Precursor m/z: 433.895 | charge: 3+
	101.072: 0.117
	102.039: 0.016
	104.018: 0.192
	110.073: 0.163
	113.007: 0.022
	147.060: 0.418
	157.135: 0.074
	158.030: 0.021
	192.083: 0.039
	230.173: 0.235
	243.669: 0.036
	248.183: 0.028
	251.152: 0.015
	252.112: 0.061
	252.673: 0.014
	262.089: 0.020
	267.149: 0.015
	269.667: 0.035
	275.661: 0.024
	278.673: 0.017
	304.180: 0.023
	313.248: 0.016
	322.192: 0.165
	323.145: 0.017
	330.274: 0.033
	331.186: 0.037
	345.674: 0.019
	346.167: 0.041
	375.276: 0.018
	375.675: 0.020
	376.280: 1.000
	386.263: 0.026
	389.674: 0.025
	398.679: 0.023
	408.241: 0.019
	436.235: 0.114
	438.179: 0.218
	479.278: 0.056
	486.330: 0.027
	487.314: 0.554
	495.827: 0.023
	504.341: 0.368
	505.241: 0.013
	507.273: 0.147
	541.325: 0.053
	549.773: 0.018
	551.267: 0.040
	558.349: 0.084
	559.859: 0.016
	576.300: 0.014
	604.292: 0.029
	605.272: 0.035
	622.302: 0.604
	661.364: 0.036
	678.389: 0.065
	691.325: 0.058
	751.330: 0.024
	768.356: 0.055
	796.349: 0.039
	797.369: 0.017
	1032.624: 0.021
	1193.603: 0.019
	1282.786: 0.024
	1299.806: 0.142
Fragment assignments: 376.280 (y1 +K[TMT6plex]) | 504.341 (y2 +Q) | 252.673 (y2 2+) | 678.389 (y3 +C[Propionamide]) | 322.192 (b3 +ALH) | 436.235 (b4 +N) | 507.273 (b5 +A) | 622.302 (b6 +D) | 796.349 (b7 +C[Propionamide]) | 398.679 (b7 2+) | 486.330 (y2-H2O) | 487.314 (y2-NH3) | 661.364 (y3-NH3) | 331.186 (y3-NH3 2+) | 549.773 (y7-NH3 2+) | 304.180 (b3-H2O) | 604.292 (b6-H2O) | 605.272 (b6-NH3) | 389.674 (b7-H2O 2+) | 157.135 (a2) | 408.241 (a4) | 479.278 (a5) | 768.356 (a7) | 251.152 (int(LH)) | 252.112 (int(HN)) | 438.179 (int(HNAD)) | 101.072 (immonium Q) | 110.073 (immonium H) | 230.173 (cleaved tag)
Interpretation: ALHNADC[Propionamide]QK[TMT6plex] (prob. 99%)
Mods: propionamide on C7 and a TMT 6/10/11-plex tag on K9
Matched intensity: 73%
Bonds covered: 6 of 8
Order not fixed by the main ion series: A1-H3

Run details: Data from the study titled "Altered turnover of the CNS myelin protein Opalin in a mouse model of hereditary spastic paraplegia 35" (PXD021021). Organism(s): Mus musculus. Recorded for this sample: material: brain myelin; mixed conditions: wild type and FA2H knockout at 6, 13 and 17 months. Protease used: trypsin. Data acquired on LTQ Orbitrap Velos. Charge deconvolution was applied to those fragments whose charge was readable.